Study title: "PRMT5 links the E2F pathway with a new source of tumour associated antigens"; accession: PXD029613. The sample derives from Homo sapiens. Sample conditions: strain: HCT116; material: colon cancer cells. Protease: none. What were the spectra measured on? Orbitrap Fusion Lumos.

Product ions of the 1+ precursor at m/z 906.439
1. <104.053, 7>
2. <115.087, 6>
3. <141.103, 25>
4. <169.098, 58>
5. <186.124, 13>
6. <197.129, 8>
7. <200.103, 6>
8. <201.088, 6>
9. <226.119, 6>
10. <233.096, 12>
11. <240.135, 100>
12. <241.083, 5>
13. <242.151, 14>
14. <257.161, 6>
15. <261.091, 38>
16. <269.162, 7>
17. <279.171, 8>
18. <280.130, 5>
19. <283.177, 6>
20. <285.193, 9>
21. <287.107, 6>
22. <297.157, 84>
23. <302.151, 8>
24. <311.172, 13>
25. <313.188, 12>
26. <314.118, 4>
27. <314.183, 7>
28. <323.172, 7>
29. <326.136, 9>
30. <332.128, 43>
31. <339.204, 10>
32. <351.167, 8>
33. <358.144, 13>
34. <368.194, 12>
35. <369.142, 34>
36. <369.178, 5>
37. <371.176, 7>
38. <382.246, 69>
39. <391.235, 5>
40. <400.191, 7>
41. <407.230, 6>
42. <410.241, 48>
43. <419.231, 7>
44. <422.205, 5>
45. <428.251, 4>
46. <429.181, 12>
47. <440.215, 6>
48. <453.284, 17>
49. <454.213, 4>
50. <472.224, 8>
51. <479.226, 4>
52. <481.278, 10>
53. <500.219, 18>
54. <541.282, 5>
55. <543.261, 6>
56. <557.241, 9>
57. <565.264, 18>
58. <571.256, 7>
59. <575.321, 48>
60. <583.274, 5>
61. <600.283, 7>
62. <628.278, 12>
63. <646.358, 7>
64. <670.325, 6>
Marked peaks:
279.171	y2
407.230	y4
575.321	y6
646.358	y7
261.091	b2
332.128	b3
429.181	b4
500.219	b5
571.256	b6
628.278	b7
233.096	a2
472.224	a5
543.261	a6
600.283	a7
200.103	AAG internal
240.135	APA internal
242.151	AGL internal
297.157	PAAG internal
311.172	APAA internal
313.188	AAGL internal
369.178	EAPA internal
410.241	PAAGL internal
104.053	imm M
Call: MEAPAAGLF
Certainty: 99%
Molecular formula: C41H63N9O12S | Calculated mass: 905.4317 Da | Intensity explained: 53% | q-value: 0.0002 | Taxon: Homo sapiens | Order not shown by the fragments: M1-E2, L8-F9